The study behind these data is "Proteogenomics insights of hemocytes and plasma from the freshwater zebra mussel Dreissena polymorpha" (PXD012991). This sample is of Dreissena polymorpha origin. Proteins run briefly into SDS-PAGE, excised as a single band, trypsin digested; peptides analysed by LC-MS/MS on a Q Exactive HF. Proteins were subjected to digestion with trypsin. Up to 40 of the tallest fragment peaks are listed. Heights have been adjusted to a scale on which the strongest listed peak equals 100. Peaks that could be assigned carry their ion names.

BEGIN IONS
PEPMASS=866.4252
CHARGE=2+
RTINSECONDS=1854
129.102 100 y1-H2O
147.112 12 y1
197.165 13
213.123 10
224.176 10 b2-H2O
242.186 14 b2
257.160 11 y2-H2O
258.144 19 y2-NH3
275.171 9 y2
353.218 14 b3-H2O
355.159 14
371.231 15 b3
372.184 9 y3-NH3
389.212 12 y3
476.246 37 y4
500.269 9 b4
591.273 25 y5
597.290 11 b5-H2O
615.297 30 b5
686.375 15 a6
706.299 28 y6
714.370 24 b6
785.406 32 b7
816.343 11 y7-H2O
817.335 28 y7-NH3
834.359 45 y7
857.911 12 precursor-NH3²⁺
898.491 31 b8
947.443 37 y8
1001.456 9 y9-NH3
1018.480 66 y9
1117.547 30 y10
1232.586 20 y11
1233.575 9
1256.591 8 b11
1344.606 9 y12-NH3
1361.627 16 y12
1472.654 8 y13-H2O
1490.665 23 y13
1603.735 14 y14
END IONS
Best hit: KLEEDVAIQDDSNQK, very strong, 99%
Modifications: none; Monoisotopic mass: 1730.8323 Da; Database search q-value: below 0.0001; Measured neutral mass: 1730.836 Da